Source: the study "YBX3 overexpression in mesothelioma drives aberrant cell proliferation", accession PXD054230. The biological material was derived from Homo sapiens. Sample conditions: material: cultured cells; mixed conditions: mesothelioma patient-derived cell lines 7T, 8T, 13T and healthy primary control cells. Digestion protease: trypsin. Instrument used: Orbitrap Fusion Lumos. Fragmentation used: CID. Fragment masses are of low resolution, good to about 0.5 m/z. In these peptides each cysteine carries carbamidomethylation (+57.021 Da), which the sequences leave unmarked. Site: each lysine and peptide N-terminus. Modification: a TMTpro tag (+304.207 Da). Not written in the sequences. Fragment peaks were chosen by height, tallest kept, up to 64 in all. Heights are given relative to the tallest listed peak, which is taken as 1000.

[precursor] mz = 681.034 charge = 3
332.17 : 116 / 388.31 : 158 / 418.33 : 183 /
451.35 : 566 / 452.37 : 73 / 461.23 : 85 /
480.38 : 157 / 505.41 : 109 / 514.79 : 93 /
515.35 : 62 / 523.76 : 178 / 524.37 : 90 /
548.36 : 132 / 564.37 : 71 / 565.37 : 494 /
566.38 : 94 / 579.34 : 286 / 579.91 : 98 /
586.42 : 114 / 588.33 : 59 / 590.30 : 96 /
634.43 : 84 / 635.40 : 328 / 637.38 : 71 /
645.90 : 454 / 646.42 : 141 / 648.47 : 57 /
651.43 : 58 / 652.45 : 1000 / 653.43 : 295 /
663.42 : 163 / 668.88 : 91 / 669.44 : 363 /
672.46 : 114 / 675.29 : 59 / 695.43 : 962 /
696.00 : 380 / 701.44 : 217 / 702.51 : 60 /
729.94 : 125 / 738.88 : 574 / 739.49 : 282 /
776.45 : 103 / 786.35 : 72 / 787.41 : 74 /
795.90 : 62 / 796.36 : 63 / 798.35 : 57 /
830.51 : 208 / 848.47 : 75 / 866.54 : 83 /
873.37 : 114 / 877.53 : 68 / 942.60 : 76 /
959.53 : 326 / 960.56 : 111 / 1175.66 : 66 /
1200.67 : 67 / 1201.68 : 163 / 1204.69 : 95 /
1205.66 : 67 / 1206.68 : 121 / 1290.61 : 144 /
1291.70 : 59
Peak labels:
451.35	y1 +K
565.37	y2 +N
652.45	y3 +S
866.54	y5 +DV
418.33	b1 +I
505.41	b2 +S
701.44	b4 +PV
830.51	b5 +E
959.53	b6 +E
480.38	b6++
523.76	b7++ +S
1175.66	b8 +E
588.33	b8++
1290.61	b9 +D
645.90	b9++
695.43	b10++ +V
738.88	b11++ +S
796.36	b12++ +N
548.36	y2-NH3
634.43	y3-H2O
635.40	y3-NH3
848.47	y5-H2O
514.79	b7-H2O++
579.34	b8-H2O++
729.94	b11-H2O++
675.29	precursor-H2O+++
452.37	y1 M+1
566.38	y2 M+1
653.43	y3 M+1
702.51	b4 M+1
960.56	b6 M+1
1291.70	b9 M+1
Interpretation: ISPVEESEDVSNK, probability 99%
Formula: C75[13C]14H147N17[15N]4O32 | Matched intensity: 67% | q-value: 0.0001 | Species: Homo sapiens | Precursor neutral mass: 2040.080 Da